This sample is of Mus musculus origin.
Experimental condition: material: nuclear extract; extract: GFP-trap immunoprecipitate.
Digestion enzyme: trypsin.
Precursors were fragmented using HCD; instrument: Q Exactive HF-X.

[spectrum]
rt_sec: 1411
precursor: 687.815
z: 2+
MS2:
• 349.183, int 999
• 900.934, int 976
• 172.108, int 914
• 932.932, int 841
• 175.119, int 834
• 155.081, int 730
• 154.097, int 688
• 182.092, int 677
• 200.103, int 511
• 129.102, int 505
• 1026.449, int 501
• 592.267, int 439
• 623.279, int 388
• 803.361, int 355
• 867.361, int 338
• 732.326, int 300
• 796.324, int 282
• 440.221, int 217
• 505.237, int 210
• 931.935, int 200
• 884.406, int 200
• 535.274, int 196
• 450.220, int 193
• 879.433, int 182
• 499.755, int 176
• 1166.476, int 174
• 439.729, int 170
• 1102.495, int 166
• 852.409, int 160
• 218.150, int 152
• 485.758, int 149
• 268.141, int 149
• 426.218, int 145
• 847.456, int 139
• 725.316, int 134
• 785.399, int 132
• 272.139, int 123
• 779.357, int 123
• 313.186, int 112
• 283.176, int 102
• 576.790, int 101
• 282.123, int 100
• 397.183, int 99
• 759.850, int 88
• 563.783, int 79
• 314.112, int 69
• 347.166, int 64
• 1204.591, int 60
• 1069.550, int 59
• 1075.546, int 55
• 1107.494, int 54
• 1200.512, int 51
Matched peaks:
175.119 y1 +R
349.183 y3 +SS
779.357 y7
1107.494 y10 +EQA
268.141 b2 +(-17.03)-QR
397.183 b3 +E
725.316 b6 +QAE
1026.449 b9 +SVD
1200.512 b11 +SS
Top candidate: (-17.03)-QREQAESVDSSR - 0.99
Chemical formula: C53H87N19O24
Calculated mass: 1373.6171 Da
Cleavages seen: 6 of 11
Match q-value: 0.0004
Observed mass: 1373.615 Da
Residues whose order the peaks leave open: Q1-R2, Q4-A5, S7-D9